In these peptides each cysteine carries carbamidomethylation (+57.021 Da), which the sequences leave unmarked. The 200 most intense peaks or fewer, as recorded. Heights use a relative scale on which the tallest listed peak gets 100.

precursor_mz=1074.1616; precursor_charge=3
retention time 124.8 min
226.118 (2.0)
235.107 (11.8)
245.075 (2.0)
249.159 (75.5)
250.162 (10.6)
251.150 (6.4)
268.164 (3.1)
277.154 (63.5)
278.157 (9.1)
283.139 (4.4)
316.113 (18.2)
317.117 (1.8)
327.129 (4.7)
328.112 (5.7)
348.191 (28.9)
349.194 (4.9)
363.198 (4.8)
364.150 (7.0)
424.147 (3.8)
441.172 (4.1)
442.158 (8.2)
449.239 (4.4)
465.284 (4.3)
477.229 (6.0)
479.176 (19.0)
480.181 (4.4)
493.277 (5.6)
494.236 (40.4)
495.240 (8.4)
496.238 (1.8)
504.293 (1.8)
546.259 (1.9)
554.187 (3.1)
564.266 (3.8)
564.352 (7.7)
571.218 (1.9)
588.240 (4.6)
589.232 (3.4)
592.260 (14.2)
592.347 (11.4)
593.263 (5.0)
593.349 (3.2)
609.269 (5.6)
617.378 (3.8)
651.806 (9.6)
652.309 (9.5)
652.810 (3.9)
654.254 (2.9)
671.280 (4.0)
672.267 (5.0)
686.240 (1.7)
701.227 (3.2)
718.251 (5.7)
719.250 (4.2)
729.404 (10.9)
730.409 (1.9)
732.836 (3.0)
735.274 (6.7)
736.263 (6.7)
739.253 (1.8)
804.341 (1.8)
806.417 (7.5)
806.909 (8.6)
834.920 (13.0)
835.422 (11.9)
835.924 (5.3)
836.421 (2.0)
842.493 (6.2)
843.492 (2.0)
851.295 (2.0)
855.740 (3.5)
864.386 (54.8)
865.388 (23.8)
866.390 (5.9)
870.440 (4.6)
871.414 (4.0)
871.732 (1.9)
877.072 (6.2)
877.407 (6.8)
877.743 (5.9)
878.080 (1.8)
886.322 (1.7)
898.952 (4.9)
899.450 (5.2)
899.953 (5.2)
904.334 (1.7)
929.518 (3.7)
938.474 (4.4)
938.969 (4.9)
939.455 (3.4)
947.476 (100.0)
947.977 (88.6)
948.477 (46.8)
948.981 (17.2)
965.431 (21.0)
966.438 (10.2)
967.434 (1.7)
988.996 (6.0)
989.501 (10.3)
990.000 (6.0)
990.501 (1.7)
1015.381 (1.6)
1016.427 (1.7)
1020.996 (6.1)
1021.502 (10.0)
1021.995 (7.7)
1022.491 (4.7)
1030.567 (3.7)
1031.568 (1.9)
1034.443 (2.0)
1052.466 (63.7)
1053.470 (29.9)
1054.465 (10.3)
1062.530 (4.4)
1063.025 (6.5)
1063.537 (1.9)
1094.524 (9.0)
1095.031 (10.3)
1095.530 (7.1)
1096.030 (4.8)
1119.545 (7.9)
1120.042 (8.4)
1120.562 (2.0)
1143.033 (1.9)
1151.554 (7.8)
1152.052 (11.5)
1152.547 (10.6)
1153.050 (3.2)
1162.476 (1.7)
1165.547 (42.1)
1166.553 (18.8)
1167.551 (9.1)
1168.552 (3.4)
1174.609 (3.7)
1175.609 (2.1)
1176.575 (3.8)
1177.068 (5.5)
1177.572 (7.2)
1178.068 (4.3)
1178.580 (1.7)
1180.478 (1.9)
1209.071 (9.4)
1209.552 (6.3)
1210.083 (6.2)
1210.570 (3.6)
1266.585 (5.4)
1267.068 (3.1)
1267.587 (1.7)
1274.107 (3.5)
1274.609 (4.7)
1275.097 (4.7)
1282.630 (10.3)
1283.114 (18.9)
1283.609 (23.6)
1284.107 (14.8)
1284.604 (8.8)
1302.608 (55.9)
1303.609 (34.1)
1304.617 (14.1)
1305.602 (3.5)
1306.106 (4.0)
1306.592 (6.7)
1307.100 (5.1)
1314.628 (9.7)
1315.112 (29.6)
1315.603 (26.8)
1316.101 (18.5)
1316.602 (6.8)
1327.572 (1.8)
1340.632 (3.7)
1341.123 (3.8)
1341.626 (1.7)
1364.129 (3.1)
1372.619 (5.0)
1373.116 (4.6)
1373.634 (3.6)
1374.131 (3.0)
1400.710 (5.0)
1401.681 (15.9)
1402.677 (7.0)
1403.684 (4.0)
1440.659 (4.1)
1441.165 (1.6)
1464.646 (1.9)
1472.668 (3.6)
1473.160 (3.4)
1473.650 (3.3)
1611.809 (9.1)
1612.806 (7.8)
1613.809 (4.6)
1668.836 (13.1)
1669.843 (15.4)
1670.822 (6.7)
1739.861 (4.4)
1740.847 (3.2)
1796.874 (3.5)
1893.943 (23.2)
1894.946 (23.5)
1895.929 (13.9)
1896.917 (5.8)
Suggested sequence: IYAEDPDN[Deamidated]NFM[Oxidation]PGAGPLVHLSTPSADMSTR (85%); IYAEDPDNN[Deamidated]FM[Oxidation]PGAGPLVHLSTPSADMSTR (10%)
Modified residues: deamidation on N8 and oxidation on M11; Elemental formula: C138H210N36O49S2; Calculated monoisotopic mass: 3219.4489 Da; Intensity explained: 81%; Species: Mus musculus
Ion assignments for the leading candidate: 226.118 -> internal-PGA, 235.107 -> internal-YA, 245.075 -> internal-ED, 249.159 -> a2+, 250.162 -> a2+ 13C, 251.150 -> internal-HL, 268.164 -> internal-GPL, 277.154 -> b2+, 278.157 -> b2+ 13C, 283.139 -> internal-PGAG, 316.113 -> internal-AED, 317.117 -> internal-AED 13C, 328.112 -> internal-DPD, 348.191 -> b3+, 349.194 -> b3+ 13C, 363.198 -> y3+, 364.150 -> internal-YAE, 442.158 -> internal-PDN[Deamidated]N, 449.239 -> a4+, 477.229 -> b4+, 479.176 -> internal-YAED, 480.181 -> internal-YAED 13C, 493.277 -> internal-PGAGPL, 494.236 -> y4+, 495.240 -> y4+ 13C, 496.238 -> y4+ 13C2, 564.266 -> a5+, 589.232 -> internal-PSADMS, 592.260 -> b5+, 593.263 -> b5+ 13C, 609.269 -> y5+, 651.806 -> y12++, 652.309 -> y12++ 13C, 652.810 -> y12++ 13C2, 736.263 -> internal-PDN[Deamidated]NFM[Oxidation], 804.341 -> b7+, 806.417 -> y15++, 834.920 -> y16++, 835.422 -> y16++ 13C, 835.924 -> y16++ 13C2, 836.421 -> y16++ 13C3, 864.386 -> y8+, 865.388 -> y8+ 13C, 866.390 -> y8+ 13C2, 870.440 -> y17++, 898.952 -> y18++, 899.450 -> y18++ 13C, 899.953 -> y18++ 13C2, 938.474 -> y19-H2O++, 938.969 -> y19-H2O++ 13C, 947.476 -> y19++, 947.977 -> y19++ 13C, 948.477 -> y19++ 13C2, 948.981 -> y19++ 13C3, 965.431 -> y9+, 966.438 -> y9+ 13C, 967.434 -> y9+ 13C2, 988.996 -> y20-CH4SO++, 989.501 -> y20-CH4SO++ 13C, 990.000 -> y20-CH4SO++ 13C2, 990.501 -> y20-CH4SO++ 13C3, 1015.381 -> b9-H2O+, 1020.996 -> y20++, 1021.502 -> y20++ 13C, 1034.443 -> y10-H2O+, 1052.466 -> y10+, 1053.470 -> y10+ 13C, 1054.465 -> y10+ 13C2, 1062.530 -> y21-CH4SO++, 1063.025 -> y21-CH4SO++ 13C, 1094.524 -> y21++, 1095.031 -> y21++ 13C, 1095.530 -> y21++ 13C2, 1096.030 -> y21++ 13C3, 1119.545 -> y22-CH4SO++, 1120.042 -> y22-CH4SO++ 13C, 1143.033 -> y22-NH3++, 1151.554 -> y22++, 1152.052 -> y22++ 13C, 1152.547 -> y22++ 13C2, 1153.050 -> y22++ 13C3, 1162.476 -> b10-H2O+, 1165.547 -> y11+, 1166.553 -> y11+ 13C, 1167.551 -> y11+ 13C2, 1168.552 -> y11+ 13C3, 1177.068 -> y23-CH4SO++, 1177.572 -> y23-CH4SO++ 13C, 1178.068 -> y23-CH4SO++ 13C2, 1178.580 -> y23-CH4SO++ 13C3, 1180.478 -> b10+, 1209.071 -> y23++, 1266.585 -> y24++, 1302.608 -> y12+, 1303.609 -> y12+ 13C, 1304.617 -> y12+ 13C2, 1306.592 -> b25++, 1307.100 -> b25++ 13C, 1315.112 -> y25++, 1315.603 -> y25++ 13C, 1316.101 -> y25++ 13C2, 1316.602 -> y25++ 13C3, 1364.129 -> b26++, 1372.619 -> y26++, 1373.116 -> y26++ 13C, 1401.681 -> y13+, 1402.677 -> y13+ 13C, 1403.684 -> y13+ 13C2, 1440.659 -> y28-CH4SO++, 1441.165 -> y28-CH4SO++ 13C, 1464.646 -> b28-NH3++, 1472.668 -> y28++, 1473.160 -> y28++ 13C, 1473.650 -> y28++ 13C2, 1611.809 -> y15+, 1612.806 -> y15+ 13C, 1613.809 -> y15+ 13C2, 1668.836 -> y16+, 1669.843 -> y16+ 13C, 1739.861 -> y17+, 1796.874 -> y18+, 1893.943 -> y19+, 1894.946 -> y19+ 13C

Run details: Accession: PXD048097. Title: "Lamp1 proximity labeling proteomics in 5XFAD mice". Sampled organism(s): Mus musculus. enzyme=trypsin. Instrument: Q Exactive, HCD.